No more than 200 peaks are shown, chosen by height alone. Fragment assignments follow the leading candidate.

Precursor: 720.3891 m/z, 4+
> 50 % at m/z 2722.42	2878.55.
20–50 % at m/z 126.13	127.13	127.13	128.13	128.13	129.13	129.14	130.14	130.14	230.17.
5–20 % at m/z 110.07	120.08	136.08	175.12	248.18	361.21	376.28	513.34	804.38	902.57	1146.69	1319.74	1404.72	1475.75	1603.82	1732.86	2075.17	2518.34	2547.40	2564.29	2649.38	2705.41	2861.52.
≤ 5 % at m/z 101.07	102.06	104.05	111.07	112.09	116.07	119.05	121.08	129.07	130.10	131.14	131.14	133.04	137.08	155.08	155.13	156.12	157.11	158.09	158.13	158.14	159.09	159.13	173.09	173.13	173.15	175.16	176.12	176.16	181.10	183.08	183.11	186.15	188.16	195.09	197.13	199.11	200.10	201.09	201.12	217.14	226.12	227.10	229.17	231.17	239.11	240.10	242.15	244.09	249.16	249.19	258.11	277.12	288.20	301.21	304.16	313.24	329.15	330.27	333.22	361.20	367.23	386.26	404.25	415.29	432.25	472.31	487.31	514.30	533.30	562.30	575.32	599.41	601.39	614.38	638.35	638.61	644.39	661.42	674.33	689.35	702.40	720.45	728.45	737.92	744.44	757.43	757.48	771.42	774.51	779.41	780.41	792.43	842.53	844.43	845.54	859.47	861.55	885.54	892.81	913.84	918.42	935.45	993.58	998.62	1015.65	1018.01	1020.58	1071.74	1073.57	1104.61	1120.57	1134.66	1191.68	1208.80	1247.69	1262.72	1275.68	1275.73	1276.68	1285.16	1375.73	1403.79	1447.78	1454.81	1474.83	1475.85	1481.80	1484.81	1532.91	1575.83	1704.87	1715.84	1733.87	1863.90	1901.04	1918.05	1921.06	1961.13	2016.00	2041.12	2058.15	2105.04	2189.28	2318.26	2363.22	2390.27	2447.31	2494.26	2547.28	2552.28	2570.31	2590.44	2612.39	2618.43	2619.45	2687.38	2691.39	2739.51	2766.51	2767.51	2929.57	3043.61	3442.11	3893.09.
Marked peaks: 101.07 (imm(Q)), 102.06 (imm(E)), 104.05 (imm(M)), 112.09 (imm(R-NH3)), 126.13 (reporter ion), 127.13 (reporter ion), 127.13 (reporter ion), 128.13 (reporter ion), 128.13 (reporter ion), 129.13 (reporter ion), 129.14 (reporter ion), 130.14 (reporter ion), 130.14 (reporter ion), 131.14 (reporter ion), 131.14 (reporter ion), 157.11 (y1-H2O), 158.09 (y1-NH3), 175.12 (y1), 176.12 (y1+i), 230.17 (intact tag), 231.17 (intact tag+i), 242.15 (internal IGA), 304.16 (y2), 329.15 (internal AEQ), 333.22 (a1), 361.21 (b1), 404.25 (a2), 432.25 (b2), 533.30 (a3), 599.41 (internal GALK[TMT6plex]), 638.35 (b7^2), 644.39 (y3-NH3), 661.42 (y3), 689.35 (b4), 702.40 (y10^2), 737.92 (y11^2), 757.48 (y4-NH3), 774.51 (y4), 804.38 (b5), 845.54 (y5), 885.54 (y6-NH3), 902.57 (y6), 918.42 (b6), 998.62 (y7-NH3), 1015.65 (y7), 1146.69 (y8), 1247.69 (a7), 1275.68 (b7), 1275.73 (y9), 1276.68 (b7+i), 1403.79 (y10), 1404.72 (b8), 1447.78 (a9), 1474.83 (y11), 1475.75 (b9), 1575.83 (a10), 1603.82 (b10), 1704.87 (a11), 1715.84 (b11-NH3), 1732.86 (b11), 1733.87 (b11+i), 1863.90 (b12), 1961.13 (y13), 2016.00 (b14-H2O), 2058.15 (y14-NH3), 2075.17 (y14), 2105.04 (b15), 2318.26 (y16), 2447.31 (y17), 2518.34 (y18), 2878.55 (p)
Proposed sequence: [TMT6plex]-MAEQDNK[TMT6plex]EAQEMIGALK[TMT6plex]ER
Posterior probability: 99%
Elemental formula: C113[13C]12H211N30[15N]3O39S2 | Backbone bonds with an ion: 18 of 18 | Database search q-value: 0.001 | Protein: Cytospin-A (SPECC1L, Q69YQ0) | Precursor neutral mass: 2877.527 Da | Order taken from the database: none

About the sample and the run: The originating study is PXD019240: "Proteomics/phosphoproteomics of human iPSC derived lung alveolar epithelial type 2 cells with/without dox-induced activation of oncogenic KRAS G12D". Sample origin: Homo sapiens. Sample details: strain: iPSC line with NKX2-1 GFP and SFTPC tdTomato reporters; material: iPSC-derived alveolar epithelial type 2 cells; genotype: doxycycline-inducible KRAS G12D in AAVS1; extract: whole proteome; tmt mix: doxycycline vs vehicle. Peptides were produced with trypsin as the protease. MS/MS acquired on Q Exactive HF-X. Charge deconvolution was applied to those fragments whose charge was readable.